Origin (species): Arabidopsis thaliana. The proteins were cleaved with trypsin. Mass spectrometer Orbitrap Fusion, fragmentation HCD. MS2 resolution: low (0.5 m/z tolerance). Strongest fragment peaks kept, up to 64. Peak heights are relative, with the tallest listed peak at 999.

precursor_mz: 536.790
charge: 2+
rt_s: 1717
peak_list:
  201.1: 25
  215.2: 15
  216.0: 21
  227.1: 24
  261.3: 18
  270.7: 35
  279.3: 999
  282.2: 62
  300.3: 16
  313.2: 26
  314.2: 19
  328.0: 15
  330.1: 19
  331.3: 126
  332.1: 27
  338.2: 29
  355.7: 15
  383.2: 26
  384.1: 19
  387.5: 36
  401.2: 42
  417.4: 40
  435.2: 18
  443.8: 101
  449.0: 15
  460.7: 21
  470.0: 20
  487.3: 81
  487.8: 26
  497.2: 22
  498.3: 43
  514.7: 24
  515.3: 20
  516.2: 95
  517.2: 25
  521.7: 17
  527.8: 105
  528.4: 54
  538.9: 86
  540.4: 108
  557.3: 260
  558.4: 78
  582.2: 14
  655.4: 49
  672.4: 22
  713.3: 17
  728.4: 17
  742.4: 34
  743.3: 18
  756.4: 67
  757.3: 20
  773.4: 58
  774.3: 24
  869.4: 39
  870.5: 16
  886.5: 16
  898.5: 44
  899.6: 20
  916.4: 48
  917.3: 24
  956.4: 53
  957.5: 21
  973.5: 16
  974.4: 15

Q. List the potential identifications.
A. {"VSLTDPERR": 0.99}

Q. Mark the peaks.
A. 279.3 y4++ | 557.3 y4+ | 331.3 y2+ | 527.8 precursor-H2O++ | 443.8 y7++ | 516.2 b5+ | 487.3 y8++ | 558.4 y4+ iso1 | 756.4 y6-NH3+ | 282.2 b3-H2O+ | 773.4 y6+ | 956.4 y8-NH3+ | 655.4 y5-NH3+ | 898.5 b8+ | 498.3 b5-H2O+ | 401.2 b4+ | 869.4 y7-NH3+ | 742.4 b7+ | 383.2 b4-H2O+ | 313.2 y2-H2O+ | 517.2 b5+ iso1 | 774.3 y6+ iso1 | 672.4 y5+ | 957.5 y8-NH3+ iso1 | 757.3 y6-NH3+ iso1 | 899.6 b8+ iso1 | 743.3 b7+ iso1

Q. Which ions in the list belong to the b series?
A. b4, b5, b7 and b8.